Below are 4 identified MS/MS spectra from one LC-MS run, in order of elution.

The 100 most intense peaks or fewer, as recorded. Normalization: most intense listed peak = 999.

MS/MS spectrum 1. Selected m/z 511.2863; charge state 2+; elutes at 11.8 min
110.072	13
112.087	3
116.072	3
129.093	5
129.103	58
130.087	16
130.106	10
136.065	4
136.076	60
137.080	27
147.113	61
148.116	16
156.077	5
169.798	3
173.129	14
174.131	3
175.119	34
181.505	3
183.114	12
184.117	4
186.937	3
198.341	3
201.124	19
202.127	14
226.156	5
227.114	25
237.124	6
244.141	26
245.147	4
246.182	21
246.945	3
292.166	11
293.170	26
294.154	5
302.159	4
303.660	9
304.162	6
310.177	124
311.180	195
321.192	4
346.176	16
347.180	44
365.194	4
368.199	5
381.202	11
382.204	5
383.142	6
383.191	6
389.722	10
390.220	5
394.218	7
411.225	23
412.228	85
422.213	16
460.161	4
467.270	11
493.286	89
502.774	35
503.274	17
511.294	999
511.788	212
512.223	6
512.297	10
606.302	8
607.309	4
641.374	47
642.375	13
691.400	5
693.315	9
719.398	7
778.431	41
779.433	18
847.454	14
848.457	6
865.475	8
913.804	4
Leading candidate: SRHPQIQR
Chance of being right: 0.95
Competing matches: none found
Share of listed intensity explained: 13%; Cleavages seen: 5 of 7; From protein: RE74585p (Dmel\CG9775, Q9VN39)
Assigned peaks: 110.07 imm. H | 112.09 imm. R-NH3 | 175.12 y1 | 227.11 b2-NH3 | 244.14 b2 | 245.15 b2 isotope | 303.66 b5++ | 304.16 b5++ isotope | 321.19 y5++ | 381.20 b3 | 382.20 b3 isotope | 389.72 y6++ | 390.22 y6++ isotope | 502.77 precursor-NH3++ | 503.27 precursor-NH3++ isotope | 641.37 y5 | 642.38 y5 isotope | 691.40 a6 | 719.40 b6 | 778.43 y6 | 779.43 y6 isotope | 847.45 b7 | 848.46 b7 isotope

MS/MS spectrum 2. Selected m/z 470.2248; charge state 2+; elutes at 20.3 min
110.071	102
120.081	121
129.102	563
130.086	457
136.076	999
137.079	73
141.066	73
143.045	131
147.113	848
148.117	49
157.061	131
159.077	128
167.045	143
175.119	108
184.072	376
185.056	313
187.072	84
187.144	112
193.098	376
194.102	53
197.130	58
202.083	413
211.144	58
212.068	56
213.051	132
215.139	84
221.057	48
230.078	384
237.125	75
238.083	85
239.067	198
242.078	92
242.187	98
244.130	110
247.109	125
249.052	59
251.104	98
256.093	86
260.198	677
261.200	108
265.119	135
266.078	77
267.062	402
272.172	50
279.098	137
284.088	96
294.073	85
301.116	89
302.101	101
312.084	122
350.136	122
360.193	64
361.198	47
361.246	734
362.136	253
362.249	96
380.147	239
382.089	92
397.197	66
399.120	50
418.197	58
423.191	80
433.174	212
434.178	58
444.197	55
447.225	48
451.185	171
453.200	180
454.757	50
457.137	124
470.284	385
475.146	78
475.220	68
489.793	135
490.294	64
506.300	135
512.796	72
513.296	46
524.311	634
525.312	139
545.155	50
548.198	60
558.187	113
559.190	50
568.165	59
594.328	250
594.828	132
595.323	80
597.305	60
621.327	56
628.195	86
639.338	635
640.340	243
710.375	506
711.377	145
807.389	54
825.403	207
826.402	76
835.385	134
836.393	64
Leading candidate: NDADYTLK
Chance of being right: 0.99
Competing matches: none found
Share of listed intensity explained: 62%; Cleavages seen: 7 of 7
Assigned peaks: 129.10 y1-H2O | 130.09 y1-NH3 | 136.08 imm. Y | 137.08 imm. Y isotope | 147.11 y1 | 148.12 y1 isotope | 159.08 internal DA-CO | 187.07 internal DA | 187.14 internal TL-CO | 197.13 internal TL-H2O | 202.08 a2 | 212.07 b2-H2O | 213.05 b2-NH3 | 215.14 internal TL | 230.08 b2 | 237.13 internal YT-CO | 242.19 y2-H2O | 247.11 internal YT-H2O | 251.10 internal DY-CO | 260.20 y2 | 261.20 y2 isotope | 265.12 internal YT | 279.10 internal DY | 284.09 b3-NH3 | 301.12 b3 | 302.10 internal DAD | 350.14 internal ADY | 361.25 y3 | 362.14 internal DYT-H2O | 362.25 y3 isotope | 380.15 internal DYT | 399.12 b4-NH3 | 451.19 internal ADYT | 506.30 y4-H2O | 524.31 y4 | 525.31 y4 isotope | 621.33 y5-H2O | 639.34 y5 | 640.34 y5 isotope | 710.38 y6 | 711.38 y6 isotope | 807.39 y7-H2O | 825.40 y7 | 826.40 y7 isotope

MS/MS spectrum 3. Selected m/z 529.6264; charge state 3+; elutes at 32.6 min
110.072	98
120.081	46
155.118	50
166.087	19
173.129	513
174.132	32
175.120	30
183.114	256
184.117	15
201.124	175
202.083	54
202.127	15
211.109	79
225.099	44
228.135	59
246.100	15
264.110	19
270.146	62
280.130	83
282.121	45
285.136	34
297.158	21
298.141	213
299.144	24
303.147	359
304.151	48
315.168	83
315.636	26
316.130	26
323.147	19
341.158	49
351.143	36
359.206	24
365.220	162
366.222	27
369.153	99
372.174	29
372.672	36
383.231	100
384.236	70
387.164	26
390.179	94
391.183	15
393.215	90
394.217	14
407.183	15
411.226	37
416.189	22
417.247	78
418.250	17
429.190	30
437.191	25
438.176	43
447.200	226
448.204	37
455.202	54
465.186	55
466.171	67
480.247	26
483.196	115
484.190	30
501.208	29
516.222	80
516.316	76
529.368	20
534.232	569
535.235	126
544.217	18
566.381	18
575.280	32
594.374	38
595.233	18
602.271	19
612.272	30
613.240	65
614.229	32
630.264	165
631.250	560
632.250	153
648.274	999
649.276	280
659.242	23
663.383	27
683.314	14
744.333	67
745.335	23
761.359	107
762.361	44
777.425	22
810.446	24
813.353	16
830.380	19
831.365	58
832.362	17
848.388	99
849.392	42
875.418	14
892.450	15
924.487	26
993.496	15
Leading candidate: QRVPITDNFVIER
Chance of being right: 0.90
Competing matches: none found
Share of listed intensity explained: 5%; Cleavages seen: 7 of 12; From protein: Large ribosomal subunit protein uL30 (RpL7, P32100)
Assigned peaks: 120.08 imm. F | 175.12 y1 | 417.25 y3 | 418.25 y3 isotope | 516.32 y4 | 566.38 a5 | 594.37 b5 | 663.38 y5 | 777.43 y6 | 810.45 b7 | 875.42 y7-NH3 | 892.45 y7 | 924.49 b8 | 993.50 y8

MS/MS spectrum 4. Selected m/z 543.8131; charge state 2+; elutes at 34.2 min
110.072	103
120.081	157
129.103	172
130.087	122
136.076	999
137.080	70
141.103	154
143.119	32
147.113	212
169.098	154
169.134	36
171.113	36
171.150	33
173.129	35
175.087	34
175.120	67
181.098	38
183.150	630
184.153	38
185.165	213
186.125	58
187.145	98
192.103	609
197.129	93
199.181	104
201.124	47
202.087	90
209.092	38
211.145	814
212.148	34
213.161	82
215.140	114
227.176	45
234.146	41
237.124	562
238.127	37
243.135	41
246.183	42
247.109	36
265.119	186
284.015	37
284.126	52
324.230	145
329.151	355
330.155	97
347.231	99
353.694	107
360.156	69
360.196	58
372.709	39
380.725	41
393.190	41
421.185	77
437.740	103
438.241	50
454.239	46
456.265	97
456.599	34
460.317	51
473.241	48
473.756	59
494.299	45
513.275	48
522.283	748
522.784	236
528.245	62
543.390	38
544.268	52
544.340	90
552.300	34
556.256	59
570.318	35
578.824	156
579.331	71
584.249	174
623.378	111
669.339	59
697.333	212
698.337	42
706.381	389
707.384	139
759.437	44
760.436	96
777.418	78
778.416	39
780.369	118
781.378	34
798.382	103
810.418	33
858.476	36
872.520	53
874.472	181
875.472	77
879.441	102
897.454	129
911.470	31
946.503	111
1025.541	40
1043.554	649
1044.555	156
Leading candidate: VLPAPDFISK
Chance of being right: 0.90
Competing matches: none found
Share of listed intensity explained: 18%; Cleavages seen: 7 of 9; From protein: Actin-histidine N-methyltransferase (Setd3, Q9W3U1)
Assigned peaks: 120.08 imm. F | 129.10 y1-H2O | 130.09 y1-NH3 | 147.11 y1 | 185.17 a2 | 213.16 b2 | 234.15 y2 | 347.23 y3 | 353.69 y6++ | 437.74 y8++ | 438.24 y8++ isotope | 494.30 y4 | 706.38 y6 | 707.38 y6 isotope | 777.42 y7 | 778.42 y7 isotope | 874.47 y8 | 875.47 y8 isotope
Looks chimeric with: YTPLLPGEHYITVK/3 at m/z 544.30, with 246.18 y2 | 265.12 b2 | 460.32 y4 | 623.38 y5 | 760.44 y6 | 946.50 y8 | 1043.55 y9

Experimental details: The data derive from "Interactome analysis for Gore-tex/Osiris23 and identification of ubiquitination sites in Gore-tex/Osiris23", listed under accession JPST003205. The sample analysed here came from Drosophila melanogaster. The study asks how the ER protein Gore-tex/Osiris23 (Gox) drives nanopore formation in Drosophila olfactory hair cuticle through ER-phagy and endocytosis. Affinity purification mass spectrometry of tagged Gox expressed in S2 cells was used to find interacting proteins, and a PTM analysis mapped Gox ubiquitination sites. The sample: strain: Schneider 2 (S2) cells; material: cultured cells; medium: Sf-900II serum-free medium. Peptides were generated by digestion with trypsin.